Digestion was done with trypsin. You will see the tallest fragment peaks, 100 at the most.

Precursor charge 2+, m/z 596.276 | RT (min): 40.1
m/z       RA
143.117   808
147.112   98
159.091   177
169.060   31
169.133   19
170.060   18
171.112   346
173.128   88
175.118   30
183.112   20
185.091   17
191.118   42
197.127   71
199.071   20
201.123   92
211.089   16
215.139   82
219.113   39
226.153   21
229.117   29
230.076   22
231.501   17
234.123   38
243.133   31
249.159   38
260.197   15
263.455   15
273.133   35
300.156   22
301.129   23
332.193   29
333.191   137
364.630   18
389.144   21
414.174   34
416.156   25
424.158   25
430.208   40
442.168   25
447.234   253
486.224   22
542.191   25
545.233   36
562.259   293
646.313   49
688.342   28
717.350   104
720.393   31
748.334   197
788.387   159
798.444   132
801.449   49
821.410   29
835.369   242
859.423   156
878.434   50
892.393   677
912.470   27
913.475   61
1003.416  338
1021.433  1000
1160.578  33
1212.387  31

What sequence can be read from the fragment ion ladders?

Precursor neutral mass is 1190.537 Da (m/z 596.276, charge state 2+).

Take water plus a proton (19.018) as the start and read the y series from the C-terminus:
y1 147.112: +128.094 = K
y2 333.191: +186.079 = W
y3 447.234: +114.043 = N
y4 562.259: +115.025 = D
y5 748.334: +186.075 = W
y6 835.369: +87.035 = S
y7 892.393: +57.024 = G
y8 1021.433: +129.040 = E
Between the last y ion and the whole peptide (MH+): 170.11 = a gap that fits A + V, or G + L/I (order open)

Stepping through the b ions from the N-terminus, beginning from a proton (1.007):
b2 171.112: +170.105 = a gap that fits A + V, or G + L/I (order open)
b3 300.156: +129.044 = E

Partial sequence: (170.105 Da)EGSWDNWK.

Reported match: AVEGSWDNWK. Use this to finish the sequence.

170.105 = AV (calculated 170.106)
The peptide's calculated mass is 1190.536 Da.

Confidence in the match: 99%
Ions assigned: y1 at 147.112 | y2 at 333.191 | y3 at 447.234 | y4 at 562.259 | y5 at 748.334 | y6 at 835.369 | y7 at 892.393 | y8 at 1021.433 | b2 at 171.112 | b3 at 300.156 | y3-NH3 at 430.208 | y4-NH3 at 545.233 | y8-H2O at 1003.416 | a2 at 143.117 | int VE-CO at 201.123 | int VE at 229.117 | int DN at 230.076 | int NW-CO at 273.133 | int NW at 301.129 | int SWD at 389.144 | int WDN at 416.156 | W immonium at 159.091